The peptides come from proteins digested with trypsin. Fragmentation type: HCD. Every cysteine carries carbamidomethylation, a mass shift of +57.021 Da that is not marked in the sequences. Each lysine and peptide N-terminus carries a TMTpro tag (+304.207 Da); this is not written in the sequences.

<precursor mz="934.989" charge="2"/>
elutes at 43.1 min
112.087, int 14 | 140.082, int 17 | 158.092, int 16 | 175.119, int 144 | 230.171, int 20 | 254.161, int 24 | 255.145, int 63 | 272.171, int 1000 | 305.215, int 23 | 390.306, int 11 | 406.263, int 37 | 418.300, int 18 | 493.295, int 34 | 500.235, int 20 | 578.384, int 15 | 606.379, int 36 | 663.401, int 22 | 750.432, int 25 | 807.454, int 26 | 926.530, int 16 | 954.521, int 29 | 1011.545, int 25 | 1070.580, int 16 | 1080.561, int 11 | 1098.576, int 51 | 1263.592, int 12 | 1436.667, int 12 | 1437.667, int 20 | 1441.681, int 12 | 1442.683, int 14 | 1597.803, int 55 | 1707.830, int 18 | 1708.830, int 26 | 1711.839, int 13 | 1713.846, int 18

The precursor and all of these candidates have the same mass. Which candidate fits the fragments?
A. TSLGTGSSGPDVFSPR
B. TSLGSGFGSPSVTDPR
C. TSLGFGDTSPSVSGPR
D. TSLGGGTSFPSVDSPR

Which one? B, TSLGSGFGSPSVTDPR.

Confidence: 99%
Explained peaks:
175.119: y1
272.171: y2
1263.592: y13
406.263: b1
493.295: b2
606.379: b3
663.401: b4
750.432: b5
807.454: b6
954.521: b7
1011.545: b8
1098.576: b9
1597.803: b14
158.092: y1-17
254.161: y2-18
255.145: y2-17
1080.561: b9-18
578.384: a3
926.530: a7
1070.580: a9
500.235: int PSVTD
112.087: immonium R-17
305.215: whole tag